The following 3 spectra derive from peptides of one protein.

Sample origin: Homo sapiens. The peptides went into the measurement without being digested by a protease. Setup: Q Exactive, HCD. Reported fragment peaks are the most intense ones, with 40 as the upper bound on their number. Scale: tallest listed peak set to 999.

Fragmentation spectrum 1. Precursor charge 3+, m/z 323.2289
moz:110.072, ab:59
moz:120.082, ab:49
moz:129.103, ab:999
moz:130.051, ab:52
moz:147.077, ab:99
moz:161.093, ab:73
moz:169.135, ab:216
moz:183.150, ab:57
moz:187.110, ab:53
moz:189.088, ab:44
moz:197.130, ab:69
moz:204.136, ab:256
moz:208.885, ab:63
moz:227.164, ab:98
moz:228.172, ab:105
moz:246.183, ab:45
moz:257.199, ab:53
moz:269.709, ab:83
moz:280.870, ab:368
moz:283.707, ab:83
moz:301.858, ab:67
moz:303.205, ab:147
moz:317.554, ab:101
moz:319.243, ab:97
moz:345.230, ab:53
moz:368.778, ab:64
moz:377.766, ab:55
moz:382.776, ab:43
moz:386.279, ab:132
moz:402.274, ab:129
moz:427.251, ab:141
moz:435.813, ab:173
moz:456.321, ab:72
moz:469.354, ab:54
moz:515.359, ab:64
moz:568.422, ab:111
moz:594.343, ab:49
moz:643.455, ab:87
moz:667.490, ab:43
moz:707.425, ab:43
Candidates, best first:
1. PVKKLVVKG (secure)
Peaks accounted for:
- a2, 169.135
- y2-NH3, 187.110
- b2, 197.130
- y2, 204.136
- b4^2, 227.164
- b5^2, 283.707
- y3, 303.205
- precursor-NH3^3, 317.554
- y7-NH3^2, 377.766
- b7^2, 382.776
- y7^2, 386.279
- y4, 402.274
- y8^2, 435.813
- internal VKKL, 469.354
- y5, 515.359
- y6, 643.455

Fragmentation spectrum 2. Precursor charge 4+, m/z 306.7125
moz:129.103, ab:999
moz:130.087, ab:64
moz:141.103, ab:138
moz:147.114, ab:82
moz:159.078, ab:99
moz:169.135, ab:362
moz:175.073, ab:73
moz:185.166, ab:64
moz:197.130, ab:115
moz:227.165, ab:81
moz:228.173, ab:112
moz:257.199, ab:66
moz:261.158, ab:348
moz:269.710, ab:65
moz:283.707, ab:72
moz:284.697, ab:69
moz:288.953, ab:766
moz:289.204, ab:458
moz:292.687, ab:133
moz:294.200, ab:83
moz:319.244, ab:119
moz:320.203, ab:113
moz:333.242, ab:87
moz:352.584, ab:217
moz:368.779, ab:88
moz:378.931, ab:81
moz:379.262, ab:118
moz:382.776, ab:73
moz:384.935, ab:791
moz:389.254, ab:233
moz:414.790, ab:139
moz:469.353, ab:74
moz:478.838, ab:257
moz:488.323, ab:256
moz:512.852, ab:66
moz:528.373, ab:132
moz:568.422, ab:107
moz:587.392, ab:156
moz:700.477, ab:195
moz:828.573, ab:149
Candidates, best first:
1. APVKKLVVKGGK (secure)
Peaks accounted for:
- y1-H2O, 129.103
- y1-NH3, 130.087
- a2, 141.103
- y1, 147.114
- internal PV-CO, 169.135
- internal PV, 197.130
- internal VK, 228.173
- internal KK, 257.199
- y3, 261.158
- y11^4, 288.953
- y11^4 isotope, 289.204
- y6^2, 294.200
- y10^3, 352.584
- y11^3, 384.935
- y4, 389.254
- y8^2, 414.790
- internal VKKL, 469.353
- y9^2, 478.838
- y5, 488.323
- y10^2, 528.373
- y6, 587.392
- y7, 700.477
- y8, 828.573

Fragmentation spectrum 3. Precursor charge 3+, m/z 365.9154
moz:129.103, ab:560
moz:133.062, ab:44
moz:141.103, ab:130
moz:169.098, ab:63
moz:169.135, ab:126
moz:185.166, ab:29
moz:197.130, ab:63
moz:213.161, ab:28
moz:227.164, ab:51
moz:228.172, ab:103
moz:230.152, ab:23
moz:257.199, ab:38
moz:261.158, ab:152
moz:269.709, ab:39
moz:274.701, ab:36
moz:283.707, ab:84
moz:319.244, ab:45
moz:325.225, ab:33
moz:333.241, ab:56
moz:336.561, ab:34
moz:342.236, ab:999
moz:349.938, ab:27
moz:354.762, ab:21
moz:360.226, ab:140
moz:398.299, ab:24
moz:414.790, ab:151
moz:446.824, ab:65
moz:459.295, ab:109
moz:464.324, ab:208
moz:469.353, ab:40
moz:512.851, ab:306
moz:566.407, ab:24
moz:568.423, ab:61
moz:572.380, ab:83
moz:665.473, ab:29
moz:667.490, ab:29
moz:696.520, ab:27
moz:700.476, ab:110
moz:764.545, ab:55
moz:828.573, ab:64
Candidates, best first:
1. APVKKLVVKGG (secure)
Peaks accounted for:
- y2, 133.062
- a2, 141.103
- b2, 169.098
- y5^2, 230.152
- y3, 261.158
- internal PVK, 325.225
- y10^3, 342.236
- y4, 360.226
- y8^2, 414.790
- y5, 459.295
- y9^2, 464.324
- internal VKKL, 469.353
- y10^2, 512.851
- internal PVKKL, 566.407
- y6, 572.380
- internal PVKKLV, 665.473
- y7, 700.476
- y8, 828.573

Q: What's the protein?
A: Large ribosomal subunit protein eL22 (RPL22, P35268).

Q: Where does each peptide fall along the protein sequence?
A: APVKKLVVKGG (2-12), APVKKLVVKGGK (2-13), PVKKLVVKG (3-11).

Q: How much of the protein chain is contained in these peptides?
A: 12 of 128 residues, which is 9%.